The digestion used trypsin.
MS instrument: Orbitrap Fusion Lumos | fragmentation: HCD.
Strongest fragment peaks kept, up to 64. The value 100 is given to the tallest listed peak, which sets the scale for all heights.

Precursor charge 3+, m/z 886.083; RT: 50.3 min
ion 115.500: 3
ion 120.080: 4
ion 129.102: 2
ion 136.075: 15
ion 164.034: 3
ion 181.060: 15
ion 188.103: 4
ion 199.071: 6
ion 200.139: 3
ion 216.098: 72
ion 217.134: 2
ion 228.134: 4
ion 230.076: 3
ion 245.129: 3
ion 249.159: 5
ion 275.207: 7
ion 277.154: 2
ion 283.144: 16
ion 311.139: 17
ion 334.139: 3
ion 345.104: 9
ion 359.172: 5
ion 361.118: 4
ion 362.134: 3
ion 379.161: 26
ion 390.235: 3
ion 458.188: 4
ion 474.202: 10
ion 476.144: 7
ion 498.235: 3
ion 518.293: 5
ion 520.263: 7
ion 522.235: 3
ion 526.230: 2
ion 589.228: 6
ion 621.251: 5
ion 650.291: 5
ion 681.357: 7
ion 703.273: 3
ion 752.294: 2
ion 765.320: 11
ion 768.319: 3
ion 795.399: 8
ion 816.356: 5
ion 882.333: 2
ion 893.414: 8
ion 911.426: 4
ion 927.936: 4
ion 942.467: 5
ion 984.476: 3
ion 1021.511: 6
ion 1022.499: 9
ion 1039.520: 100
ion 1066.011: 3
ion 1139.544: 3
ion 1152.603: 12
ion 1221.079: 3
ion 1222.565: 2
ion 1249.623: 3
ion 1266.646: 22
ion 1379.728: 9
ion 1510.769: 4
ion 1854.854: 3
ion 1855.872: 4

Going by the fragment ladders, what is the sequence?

For the precursor at m/z 886.083 in charge state 3+, the neutral mass is 2655.227 Da.

y ions: C-terminus first, starting mass water plus a proton (19.018):
y2 275.207: +256.189 = a gap consistent with K + K
y3 390.235: +115.028 = D
y4 518.293: +128.058 = Q
y5 681.357: +163.064 = Y
y6 795.399: +114.042 = N
y7 942.467: +147.068 = F
y8 1039.520: +97.053 = P
y9 1152.603: +113.083 = L/I
y10 1266.646: +114.043 = N
y11 1379.728: +113.082 = L/I
y12 1510.769: +131.041 = M
y 1854.854: +344.085 = an unassigned stretch
Interval from the last y ion to the full peptide (MH+): 801.38 = an unassigned stretch

From the N-terminus, the b series, with one proton (1.007) as its origin:
b2 216.098: +215.091 = possibly N + T, or Q + S
b3 379.161: +163.063 = Y
b4 526.230: +147.069 = F

From b 526.230, y 1854.854 and the neutral mass: 276.16 = possibly L/I + Y

From these steps alone: [gap 215.091]YF[gap 276.16][gap 344.085]MLNLPFNYQD[gap 256.189]. Leu and Ile weigh the same, so both are written L.

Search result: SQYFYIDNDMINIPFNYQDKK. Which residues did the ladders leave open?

- SQ: calculated 215.091, observed 215.091
- YI: calculated 276.147, observed 276.16
- DND: calculated 344.097, observed 344.085
- KK: calculated 256.190, observed 256.189
Calculated mass 2655.232 Da; observed 2655.227 Da.

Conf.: 99%
Assignments: y2 = 275.207 | y3 = 390.235 | y4 = 518.293 | y5 = 681.357 | y6 = 795.399 | y7 = 942.467 | y8 = 1039.520 | y8(2+) = 520.263 | y9 = 1152.603 | y10 = 1266.646 | y11 = 1379.728 | y12 = 1510.769 | y15 = 1854.854 | y15(2+) = 927.936 | y16(2+) = 984.476 | y17(2+) = 1066.011 | y18(2+) = 1139.544 | y19(2+) = 1221.079 | b2 = 216.098 | b3 = 379.161 | b4 = 526.230 | y1-18 = 129.102 | y8-18 = 1021.511 | y8-17 = 1022.499 | y10-17 = 1249.623 | b2-17 = 199.071 | b3-17 = 362.134 | a2 = 188.103 | a4 = 498.235 | internal IN-28 = 200.139 | internal IN = 228.134 | internal DN = 230.076 | internal MI = 245.129 | internal YI-28 = 249.159 | internal YI = 277.154 | internal YF-28 = 283.144 | internal YF = 311.139 | internal DND = 345.104 | internal MIN = 359.172 | internal NDM = 361.118 | internal IDND = 458.188 | internal YFY = 474.202 | internal DNDM = 476.144 | internal PFNY = 522.235 | internal PFNYQ = 650.291 | internal PFNYQD = 765.320 | imm(F) = 120.080 | imm(Y) = 136.075 | y15 isotope = 1855.872